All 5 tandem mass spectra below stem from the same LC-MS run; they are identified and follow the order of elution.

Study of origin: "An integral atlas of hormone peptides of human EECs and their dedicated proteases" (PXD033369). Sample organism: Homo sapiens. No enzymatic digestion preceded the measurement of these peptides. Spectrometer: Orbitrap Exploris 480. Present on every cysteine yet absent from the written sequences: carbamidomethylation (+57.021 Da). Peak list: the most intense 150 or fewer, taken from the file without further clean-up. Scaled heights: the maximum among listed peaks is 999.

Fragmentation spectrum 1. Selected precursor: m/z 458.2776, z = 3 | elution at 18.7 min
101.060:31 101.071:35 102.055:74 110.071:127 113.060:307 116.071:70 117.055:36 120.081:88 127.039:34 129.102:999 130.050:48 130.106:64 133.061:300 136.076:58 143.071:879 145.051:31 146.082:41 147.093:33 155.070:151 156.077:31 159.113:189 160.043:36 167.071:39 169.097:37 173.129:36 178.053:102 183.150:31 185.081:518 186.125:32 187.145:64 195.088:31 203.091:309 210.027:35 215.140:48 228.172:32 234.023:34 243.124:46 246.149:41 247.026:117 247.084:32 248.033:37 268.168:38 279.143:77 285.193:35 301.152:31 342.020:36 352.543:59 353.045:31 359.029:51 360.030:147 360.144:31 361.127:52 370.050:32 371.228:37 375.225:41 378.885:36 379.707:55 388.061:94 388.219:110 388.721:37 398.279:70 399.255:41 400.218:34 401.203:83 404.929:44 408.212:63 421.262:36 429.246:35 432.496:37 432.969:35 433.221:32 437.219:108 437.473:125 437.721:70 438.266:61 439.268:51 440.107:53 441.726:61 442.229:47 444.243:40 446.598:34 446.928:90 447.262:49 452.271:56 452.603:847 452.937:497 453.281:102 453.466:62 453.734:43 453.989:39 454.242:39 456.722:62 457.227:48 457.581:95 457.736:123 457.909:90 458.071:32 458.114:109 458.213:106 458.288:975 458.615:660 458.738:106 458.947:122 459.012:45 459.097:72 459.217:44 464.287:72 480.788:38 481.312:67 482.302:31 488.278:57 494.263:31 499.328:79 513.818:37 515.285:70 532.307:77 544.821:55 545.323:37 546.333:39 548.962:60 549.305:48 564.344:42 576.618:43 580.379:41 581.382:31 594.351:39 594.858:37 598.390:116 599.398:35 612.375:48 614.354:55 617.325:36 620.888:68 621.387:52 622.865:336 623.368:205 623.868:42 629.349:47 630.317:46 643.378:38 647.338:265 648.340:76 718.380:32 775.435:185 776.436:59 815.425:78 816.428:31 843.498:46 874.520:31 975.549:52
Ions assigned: 133.061 = y1 +N, 246.149 = y2 +L, 532.307 = y5 +GKT, 647.338 = y6 +D, 775.435 = y7 +K, 388.219 = y7(2+), 975.549 = y9 +TV, 488.278 = y9(2+), 544.821 = y10(2+) +I, 594.351 = y11(2+) +V, 622.865 = y12(2+) +G, 186.125 = b2 +KG, 285.193 = b3 +V, 398.279 = b4 +I, 499.328 = b5 +T, 598.390 = b6 +V, 421.262 = b8(2+) +KD, 513.818 = b10(2+) +GK, 564.344 = b11(2+) +T, 620.888 = b12(2+) +L, 515.285 = y5-NH3, 630.317 = y6-NH3, 379.707 = y7-NH3(2+), 429.246 = y8-NH3(2+), 614.354 = y12-NH3(2+), 169.097 = b2-NH3, 268.168 = b3-NH3, 481.312 = b5-H2O, 482.302 = b5-NH3, 580.379 = b6-H2O, 612.375 = b12-NH3(2+), 452.271 = p-H2O(3+), 452.603 = p-NH3(3+), 301.152 = internal KDG, 371.228 = internal GVIT, 400.218 = internal VKDG, 444.243 = internal TVKD, 388.721 = y7(2+) iso1, 452.937 = p-NH3(3+) iso1, 545.323 = y10(2+) iso1, 581.382 = b6-H2O iso1, 594.858 = y11(2+) iso1, 599.398 = b6 iso1, 621.387 = b12(2+) iso1, 623.368 = y12(2+) iso1, 623.868 = y12(2+) iso2, 648.340 = y6 iso1, 776.436 = y7 iso1
Putative peptide: KGVITVKDGKTLN - 99%
Elemental formula: C60H109N17O19
Intensity explained: 31%
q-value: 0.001
Neutral mass: 1371.811 Da

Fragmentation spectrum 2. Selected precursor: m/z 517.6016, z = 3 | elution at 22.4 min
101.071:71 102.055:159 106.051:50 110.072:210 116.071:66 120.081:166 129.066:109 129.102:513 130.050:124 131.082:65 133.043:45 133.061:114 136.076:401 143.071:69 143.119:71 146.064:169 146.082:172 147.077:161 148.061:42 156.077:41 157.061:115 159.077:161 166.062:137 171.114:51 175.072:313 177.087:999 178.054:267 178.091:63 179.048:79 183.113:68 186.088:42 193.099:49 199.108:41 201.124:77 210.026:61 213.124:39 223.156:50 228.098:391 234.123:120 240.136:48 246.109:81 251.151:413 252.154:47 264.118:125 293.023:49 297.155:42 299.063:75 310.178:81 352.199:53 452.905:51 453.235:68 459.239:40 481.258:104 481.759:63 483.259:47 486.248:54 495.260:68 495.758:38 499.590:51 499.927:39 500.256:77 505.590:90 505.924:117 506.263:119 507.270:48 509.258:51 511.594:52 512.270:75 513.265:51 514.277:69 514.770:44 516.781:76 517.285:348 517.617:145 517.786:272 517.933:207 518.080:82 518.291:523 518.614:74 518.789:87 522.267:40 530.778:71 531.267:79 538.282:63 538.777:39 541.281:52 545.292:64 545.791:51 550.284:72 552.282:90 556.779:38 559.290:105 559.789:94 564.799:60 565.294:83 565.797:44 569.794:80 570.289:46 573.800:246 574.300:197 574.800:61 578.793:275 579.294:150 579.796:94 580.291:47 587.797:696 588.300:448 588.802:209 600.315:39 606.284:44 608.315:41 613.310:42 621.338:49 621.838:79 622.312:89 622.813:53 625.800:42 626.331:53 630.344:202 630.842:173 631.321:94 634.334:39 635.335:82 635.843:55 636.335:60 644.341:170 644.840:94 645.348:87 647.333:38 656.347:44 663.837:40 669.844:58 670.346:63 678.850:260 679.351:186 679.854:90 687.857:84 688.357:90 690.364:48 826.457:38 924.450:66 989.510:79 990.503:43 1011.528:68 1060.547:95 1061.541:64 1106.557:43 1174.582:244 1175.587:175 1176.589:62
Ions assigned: 177.087 = y2 +SA, 264.118 = y3 +S, 251.151 = b2 +IH, 352.199 = b3 +T, 826.457 = b8, 989.510 = b9 +Y, 495.260 = b9(2+), 1060.547 = b10 +A, 530.778 = b10(2+), 559.290 = b11(2+) +G, 1174.582 = b12 +G, 587.797 = b12(2+), 644.341 = b13(2+) +L, 687.857 = b14(2+) +S, 159.077 = y2-H2O, 246.109 = y3-H2O, 486.248 = b9-H2O(2+), 522.267 = b10-NH3(2+), 550.284 = b11-H2O(2+), 578.793 = b12-H2O(2+), 635.335 = b13-H2O(2+), 678.850 = b14-H2O(2+), 223.156 = a2, 511.594 = p-H2O(3+), 101.071 = internal AG-CO, 129.066 = internal AG, 143.119 = internal GL-CO, 147.077 = internal SS-CO, 157.061 = internal SS-H2O, 171.114 = internal GL, 175.072 = internal SS, 183.113 = internal LS-H2O, 186.088 = internal AGG, 201.124 = internal LS, 110.072 = H immonium, 136.076 = Y immonium, 178.091 = y2 iso1, 252.154 = b2 iso1, 495.758 = b9(2+) iso1, 559.789 = b11(2+) iso1, 579.294 = b12-H2O(2+) iso1, 579.796 = b12-H2O(2+) iso2, 588.300 = b12(2+) iso1, 588.802 = b12(2+) iso2, 644.840 = b13(2+) iso1, 645.348 = b13(2+) iso2, 679.351 = b14-H2O(2+) iso1, 679.854 = b14-H2O(2+) iso2, 688.357 = b14(2+) iso1, 1175.587 = b12 iso1, 1176.589 = b12 iso2
Putative peptide: IHTKTTSGYAGGLSSA - 99%
Elemental formula: C66H107N19O24
Intensity explained: 46%
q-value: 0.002
Neutral mass: 1549.783 Da

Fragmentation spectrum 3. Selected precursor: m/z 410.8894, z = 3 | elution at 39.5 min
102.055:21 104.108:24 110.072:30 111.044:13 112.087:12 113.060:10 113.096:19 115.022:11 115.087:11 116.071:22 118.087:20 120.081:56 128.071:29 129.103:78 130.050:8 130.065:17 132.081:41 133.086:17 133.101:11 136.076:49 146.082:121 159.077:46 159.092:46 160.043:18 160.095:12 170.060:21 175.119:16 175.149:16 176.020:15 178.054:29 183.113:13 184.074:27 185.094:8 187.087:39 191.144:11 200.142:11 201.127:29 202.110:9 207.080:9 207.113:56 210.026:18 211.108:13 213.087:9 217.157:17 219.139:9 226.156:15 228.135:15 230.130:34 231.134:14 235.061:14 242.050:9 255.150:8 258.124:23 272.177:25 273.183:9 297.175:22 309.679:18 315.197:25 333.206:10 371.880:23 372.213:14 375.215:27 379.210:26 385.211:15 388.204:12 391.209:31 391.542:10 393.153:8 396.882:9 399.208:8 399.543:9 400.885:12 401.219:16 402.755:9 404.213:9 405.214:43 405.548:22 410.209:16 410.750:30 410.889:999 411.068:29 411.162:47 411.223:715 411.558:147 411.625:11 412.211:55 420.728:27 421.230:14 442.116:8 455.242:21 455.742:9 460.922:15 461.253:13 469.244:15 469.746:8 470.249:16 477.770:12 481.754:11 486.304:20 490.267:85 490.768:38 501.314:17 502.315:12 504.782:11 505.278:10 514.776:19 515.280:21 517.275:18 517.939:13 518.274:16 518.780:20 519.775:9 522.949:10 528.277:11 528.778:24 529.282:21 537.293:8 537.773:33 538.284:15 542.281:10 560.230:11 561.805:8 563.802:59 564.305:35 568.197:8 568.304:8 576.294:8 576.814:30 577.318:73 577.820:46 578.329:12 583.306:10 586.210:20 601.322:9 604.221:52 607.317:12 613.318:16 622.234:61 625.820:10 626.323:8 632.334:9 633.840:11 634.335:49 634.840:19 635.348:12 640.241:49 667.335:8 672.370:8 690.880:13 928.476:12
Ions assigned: 175.119 = y1 +R, 379.210 = y3 +GF, 542.281 = y4 +Y, 613.318 = y5 +A, 385.211 = y6(2+) +R, 420.728 = y7(2+) +A, 391.209 = b3 +SFR, 309.679 = b5(2+) +AR, 455.242 = b8(2+) +AYG, 528.778 = b9(2+) +F, 490.267 = y8-NH3(2+), 563.802 = y9-NH3(2+), 601.322 = b5-NH3, 672.370 = b6-NH3, 519.775 = b9-H2O(2+), 207.113 = a2, 405.214 = p-NH3(3+), 410.889 = p(3+), 375.215 = internal FRA, 112.087 = R-NH3 immonium, 120.081 = F immonium, 136.076 = Y immonium, 405.548 = p-NH3(3+) iso1, 411.223 = p(3+) iso1, 411.558 = p(3+) iso2, 421.230 = y7(2+) iso1, 455.742 = b8(2+) iso1, 490.768 = y8-NH3(2+) iso1, 529.282 = b9(2+) iso1, 564.305 = y9-NH3(2+) iso1
Putative peptide: SFRARAYGFR - 99%
Elemental formula: C56H83N19O13
Intensity explained: 52%
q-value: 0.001
Neutral mass: 1229.646 Da

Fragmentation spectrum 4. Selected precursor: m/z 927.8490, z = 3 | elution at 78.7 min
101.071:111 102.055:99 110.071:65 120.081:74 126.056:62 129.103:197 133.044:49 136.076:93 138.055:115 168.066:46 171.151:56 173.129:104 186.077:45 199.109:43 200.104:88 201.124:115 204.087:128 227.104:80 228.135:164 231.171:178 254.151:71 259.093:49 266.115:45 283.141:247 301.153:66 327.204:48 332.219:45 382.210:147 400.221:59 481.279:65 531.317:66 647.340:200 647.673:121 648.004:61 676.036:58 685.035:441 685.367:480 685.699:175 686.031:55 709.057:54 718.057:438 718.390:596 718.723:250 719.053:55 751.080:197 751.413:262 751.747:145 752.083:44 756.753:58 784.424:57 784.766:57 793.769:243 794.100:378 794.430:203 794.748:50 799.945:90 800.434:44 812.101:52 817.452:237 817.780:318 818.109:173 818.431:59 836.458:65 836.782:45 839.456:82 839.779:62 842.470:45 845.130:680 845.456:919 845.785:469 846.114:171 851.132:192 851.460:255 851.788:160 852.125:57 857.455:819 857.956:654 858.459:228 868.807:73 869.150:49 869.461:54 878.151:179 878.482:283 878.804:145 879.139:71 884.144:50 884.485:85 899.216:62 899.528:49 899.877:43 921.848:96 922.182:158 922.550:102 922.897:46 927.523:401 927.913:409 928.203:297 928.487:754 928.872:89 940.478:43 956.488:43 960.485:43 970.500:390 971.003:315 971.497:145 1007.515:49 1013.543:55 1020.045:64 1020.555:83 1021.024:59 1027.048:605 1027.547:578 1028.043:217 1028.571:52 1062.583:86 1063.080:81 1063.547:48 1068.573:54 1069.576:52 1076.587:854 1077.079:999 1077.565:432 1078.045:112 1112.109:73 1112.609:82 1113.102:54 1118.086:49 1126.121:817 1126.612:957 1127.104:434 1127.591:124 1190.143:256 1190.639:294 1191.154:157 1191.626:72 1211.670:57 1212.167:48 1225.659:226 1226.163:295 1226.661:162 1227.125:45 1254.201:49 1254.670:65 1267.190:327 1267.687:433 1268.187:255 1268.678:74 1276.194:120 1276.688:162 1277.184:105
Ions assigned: 231.171 = y2 +VL, 332.219 = y3 +T, 531.317 = y5 +QA, 799.945 = b13(2+), 857.455 = b14(2+) +D, 970.500 = b16(2+) +PE, 1027.048 = b17(2+) +I, 1076.587 = b18(2+) +V, 1126.121 = b19(2+) +V, 1190.143 = b20(2+) +Q, 1225.659 = b21(2+) +A, 1276.194 = b22(2+) +T, 1267.190 = b22-H2O(2+), 921.848 = p-H2O(3+), 283.141 = internal QAT-H2O, 301.153 = internal QAT, 327.204 = internal VVQ, 400.221 = internal VQAT, 101.071 = Q immonium, 102.055 = E immonium, 857.956 = b14(2+) iso1, 858.459 = b14(2+) iso2, 922.182 = p-H2O(3+) iso1, 971.003 = b16(2+) iso1, 971.497 = b16(2+) iso2, 1027.547 = b17(2+) iso1, 1028.043 = b17(2+) iso2, 1190.639 = b20(2+) iso1, 1226.163 = b21(2+) iso1, 1226.661 = b21(2+) iso2, 1267.687 = b22-H2O(2+) iso1, 1268.187 = b22-H2O(2+) iso2, 1268.678 = b22-H2O(2+) iso3, 1276.688 = b22(2+) iso1, 1277.184 = b22(2+) iso2
Putative peptide: LELRMVQSKRDIEDPEIVVQATVL - 90%
Elemental formula: C121H209N33O39S
Intensity explained: 34%
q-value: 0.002
Neutral mass: 2780.525 Da

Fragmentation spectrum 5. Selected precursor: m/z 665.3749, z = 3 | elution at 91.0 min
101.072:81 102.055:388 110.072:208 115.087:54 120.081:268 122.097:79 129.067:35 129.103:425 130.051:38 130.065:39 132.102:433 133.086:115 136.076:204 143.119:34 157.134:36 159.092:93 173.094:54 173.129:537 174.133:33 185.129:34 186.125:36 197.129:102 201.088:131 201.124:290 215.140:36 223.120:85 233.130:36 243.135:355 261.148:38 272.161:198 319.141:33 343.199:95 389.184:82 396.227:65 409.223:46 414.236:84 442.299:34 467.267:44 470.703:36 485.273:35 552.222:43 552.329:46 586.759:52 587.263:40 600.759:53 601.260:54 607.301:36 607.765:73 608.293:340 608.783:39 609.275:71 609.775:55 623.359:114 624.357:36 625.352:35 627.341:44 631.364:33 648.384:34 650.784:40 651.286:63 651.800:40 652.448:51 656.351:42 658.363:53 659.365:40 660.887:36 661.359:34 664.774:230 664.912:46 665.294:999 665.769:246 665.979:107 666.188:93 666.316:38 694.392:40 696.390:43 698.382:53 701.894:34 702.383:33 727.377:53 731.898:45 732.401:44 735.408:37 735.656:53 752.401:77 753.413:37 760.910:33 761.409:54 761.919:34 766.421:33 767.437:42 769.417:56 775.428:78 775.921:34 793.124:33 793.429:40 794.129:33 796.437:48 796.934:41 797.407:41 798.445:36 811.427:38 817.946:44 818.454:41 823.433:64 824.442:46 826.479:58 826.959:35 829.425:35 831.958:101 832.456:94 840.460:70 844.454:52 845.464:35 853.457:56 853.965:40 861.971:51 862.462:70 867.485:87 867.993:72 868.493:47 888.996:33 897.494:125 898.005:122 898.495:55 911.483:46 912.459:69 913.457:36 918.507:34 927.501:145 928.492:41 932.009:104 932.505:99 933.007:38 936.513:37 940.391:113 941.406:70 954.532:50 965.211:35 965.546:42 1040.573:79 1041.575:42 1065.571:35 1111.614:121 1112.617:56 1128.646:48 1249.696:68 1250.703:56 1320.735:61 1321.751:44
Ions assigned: 132.102 = y1 +L, 261.148 = y2 +E, 954.532 = y8, 861.971 = y16(2+), 897.494 = y17(2+) +A, 201.124 = b2 +SL, 272.161 = b3 +A, 343.199 = b4 +A, 414.236 = b5 +A, 485.273 = b6 +A, 798.445 = b9 +GKQ, 927.501 = b10 +E, 1040.573 = b11 +L, 1111.614 = b12 +A, 701.894 = b14(2+) +KY, 775.428 = b15(2+) +F, 831.958 = b16(2+) +L, 867.485 = b17(2+) +A, 932.009 = b18(2+) +E, 243.135 = y2-H2O, 936.513 = y8-H2O, 817.946 = y15-NH3(2+), 853.457 = y16-NH3(2+), 396.227 = b5-H2O, 467.267 = b6-H2O, 766.421 = b15-H2O(2+), 173.129 = a2, 129.067 = internal AG, 157.134 = internal LA-CO, 173.094 = internal AE-CO, 185.129 = internal LA, 186.125 = internal GK, 201.088 = internal AE, 101.072 = Q immonium, 102.055 = E immonium, 120.081 = F immonium, 136.076 = Y immonium, 174.133 = a2 iso1, 818.454 = y15-NH3(2+) iso1, 832.456 = b16(2+) iso1, 853.965 = y16-NH3(2+) iso1, 867.993 = b17(2+) iso1, 868.493 = b17(2+) iso2, 932.505 = b18(2+) iso1, 933.007 = b18(2+) iso2, 1041.575 = b11 iso1, 1112.617 = b12 iso1
Putative peptide: SLAAAAGKQELAKYFLAEL - 99%
Elemental formula: C92H148N22O27
Intensity explained: 41%
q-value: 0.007
Neutral mass: 1993.103 Da